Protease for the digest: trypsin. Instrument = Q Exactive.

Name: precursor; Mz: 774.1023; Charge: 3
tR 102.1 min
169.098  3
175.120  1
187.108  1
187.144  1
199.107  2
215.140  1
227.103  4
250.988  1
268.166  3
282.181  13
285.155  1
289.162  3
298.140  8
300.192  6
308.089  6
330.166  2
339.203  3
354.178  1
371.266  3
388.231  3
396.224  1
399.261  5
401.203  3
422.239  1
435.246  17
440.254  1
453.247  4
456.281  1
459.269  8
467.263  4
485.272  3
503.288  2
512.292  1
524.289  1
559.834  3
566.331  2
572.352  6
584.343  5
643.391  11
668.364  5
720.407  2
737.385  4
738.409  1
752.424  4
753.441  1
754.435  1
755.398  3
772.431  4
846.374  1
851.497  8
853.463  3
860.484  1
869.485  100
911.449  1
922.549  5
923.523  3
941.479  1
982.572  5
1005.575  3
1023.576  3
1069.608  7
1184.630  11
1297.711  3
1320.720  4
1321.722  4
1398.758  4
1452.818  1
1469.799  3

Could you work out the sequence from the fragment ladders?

Precursor record: m/z 774.1023 | charge 3+ | neutral mass 2319.285 Da.

y series, read from the C-terminus, starting from water plus a proton (19.018):
y1 175.120: +156.102 = R
y2 289.162: +114.042 = N
y3 388.231: +99.069 = V
y4 459.269: +71.038 = A
y5 572.352: +113.083 = L/I
y6 643.391: +71.039 = A
y7 772.431: +129.040 = E
y8 869.485: +97.054 = P
y9 982.572: +113.087 = L/I
y10 1069.608: +87.036 = S
y11 1184.630: +115.022 = D
y12 1297.711: +113.081 = L/I
y13 1398.758: +101.047 = T
y14 1469.799: +71.041 = A
Interval from the last y ion to the full peptide (MH+): 850.49 = an open gap

Reading from the N-terminal end, the b series starts at a proton (1.007):
b2 187.108: +186.101 = a gap (could be S + V, in either order)
b3 300.192: +113.084 = L/I
b4 399.261: +99.069 = V
b5 456.281: +57.020 = G
b 584.343: +128.062 = a gap (could be Q, or A + G, in either order)
b 752.424: +168.081 = a gap (could be A + P, in either order)
b 851.497: +99.073 = V
b 1023.576: +172.079 = a gap (could be A + T, in either order)

Partial sequence: <186.101>LVG<128.062><168.081>VATLDSLPEALAVNR. Read L as L or I.

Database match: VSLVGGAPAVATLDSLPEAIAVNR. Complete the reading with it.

VS weighs 186.100, for the gap of 186.101.
GA weighs 128.059, for the gap of 128.062.
PA weighs 168.090, for the gap of 168.081.
The whole peptide comes to 2319.280 Da, against 2319.285 measured.

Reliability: almost certain, 99%
Explained peaks:
169.098  b2-H2O
175.120  y1
187.108  b2
187.144  int(TL-CO)
199.107  int(PE-CO)
215.140  int(TL)
227.103  int(PE)
268.166  int(PAV)
282.181  b3-H2O
285.155  int(AVN)
289.162  y2
298.140  int(PEA)
300.192  b3
330.166  int(TLD)
339.203  int(APAV)
371.266  a4
388.231  y3
399.261  b4
401.203  int(ATLD)
435.246  y8++
440.254  int(PAVAT)
456.281  b5
459.269  y4
566.331  b7-H2O
572.352  y5
584.343  b7
643.391  y6
752.424  b9
755.398  y7-NH3
772.431  y7
851.497  b10
869.485  y8
982.572  y9
1005.575  b12-H2O
1023.576  b12
1069.608  y10
1184.630  y11
1297.711  y12
1320.720  b15-H2O
1321.722  b15-H2O 13C
1398.758  y13
1469.799  y14